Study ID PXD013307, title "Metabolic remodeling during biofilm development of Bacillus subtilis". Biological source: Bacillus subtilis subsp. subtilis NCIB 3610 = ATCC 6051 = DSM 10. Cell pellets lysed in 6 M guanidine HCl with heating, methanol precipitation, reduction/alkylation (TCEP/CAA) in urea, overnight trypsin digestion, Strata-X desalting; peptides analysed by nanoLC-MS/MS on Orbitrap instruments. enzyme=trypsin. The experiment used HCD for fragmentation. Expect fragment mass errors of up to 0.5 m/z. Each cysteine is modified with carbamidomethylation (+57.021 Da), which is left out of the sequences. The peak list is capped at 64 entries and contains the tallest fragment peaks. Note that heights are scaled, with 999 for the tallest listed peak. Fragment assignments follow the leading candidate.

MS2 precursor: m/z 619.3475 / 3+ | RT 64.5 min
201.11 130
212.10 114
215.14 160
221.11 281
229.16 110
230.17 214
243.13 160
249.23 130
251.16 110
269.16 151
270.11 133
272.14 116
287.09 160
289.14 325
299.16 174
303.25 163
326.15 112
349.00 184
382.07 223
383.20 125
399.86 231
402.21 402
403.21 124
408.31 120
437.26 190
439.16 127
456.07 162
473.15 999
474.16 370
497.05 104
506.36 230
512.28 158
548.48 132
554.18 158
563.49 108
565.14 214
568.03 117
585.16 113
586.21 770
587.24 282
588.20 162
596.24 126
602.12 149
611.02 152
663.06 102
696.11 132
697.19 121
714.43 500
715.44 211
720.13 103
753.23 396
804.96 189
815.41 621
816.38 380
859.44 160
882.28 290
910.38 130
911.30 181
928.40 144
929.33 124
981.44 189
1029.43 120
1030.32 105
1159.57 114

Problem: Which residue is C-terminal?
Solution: The residue is arginine (R).

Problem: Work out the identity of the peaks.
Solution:
* 269.16 = b3-H2O
* 287.09 = b3
* 289.14 = y2
* 382.07 = b4-H2O
* 402.21 = y3
* 403.21 = y3 isotope
* 408.31 = y7²⁺
* 473.15 = y4
* 474.16 = y4 isotope
* 585.16 = b6
* 586.21 = y5
* 587.24 = y5 isotope
* 714.43 = y6
* 715.44 = y6 isotope
* 815.41 = y7
* 816.38 = y7 isotope
* 928.40 = b9 or y8
* 1029.43 = y9

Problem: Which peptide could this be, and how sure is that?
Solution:
* GQTLNALETLTQLALNR (very high)

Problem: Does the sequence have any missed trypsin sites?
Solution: It has none.

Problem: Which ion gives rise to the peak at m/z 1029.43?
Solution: m/z 1029.43 is y9: the last 9 residues (TLTQLALNR), charge 1+.